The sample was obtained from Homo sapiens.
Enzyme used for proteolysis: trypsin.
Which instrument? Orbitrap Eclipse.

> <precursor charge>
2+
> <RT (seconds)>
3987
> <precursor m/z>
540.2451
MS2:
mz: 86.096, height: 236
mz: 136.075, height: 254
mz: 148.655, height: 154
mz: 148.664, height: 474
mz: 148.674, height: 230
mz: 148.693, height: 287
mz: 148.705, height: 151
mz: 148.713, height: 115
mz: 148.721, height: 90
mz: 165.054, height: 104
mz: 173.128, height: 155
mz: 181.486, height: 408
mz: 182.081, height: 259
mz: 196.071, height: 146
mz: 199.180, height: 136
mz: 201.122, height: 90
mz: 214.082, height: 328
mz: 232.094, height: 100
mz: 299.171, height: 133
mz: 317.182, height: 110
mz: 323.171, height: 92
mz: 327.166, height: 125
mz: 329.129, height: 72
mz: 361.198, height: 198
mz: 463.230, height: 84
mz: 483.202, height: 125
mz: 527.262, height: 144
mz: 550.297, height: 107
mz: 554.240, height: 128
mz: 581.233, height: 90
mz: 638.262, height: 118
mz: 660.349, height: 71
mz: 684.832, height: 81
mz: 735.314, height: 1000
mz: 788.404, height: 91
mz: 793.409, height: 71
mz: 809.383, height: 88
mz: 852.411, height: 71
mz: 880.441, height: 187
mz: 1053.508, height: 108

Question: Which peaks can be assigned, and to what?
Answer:
mz,ion
182.081,y1
581.233,y5
638.262,y6
735.314,y7
232.094,b3
214.082,b3-H2O
327.166,b4-H2O
323.171,internal PGPA
329.129,internal PAC(cam)
483.202,internal PGPAC(cam)
554.240,internal PGPAC(cam)A
86.096,imm L/I
136.075,imm Y

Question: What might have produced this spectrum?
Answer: GSSLPGPAC(cam)AY (high)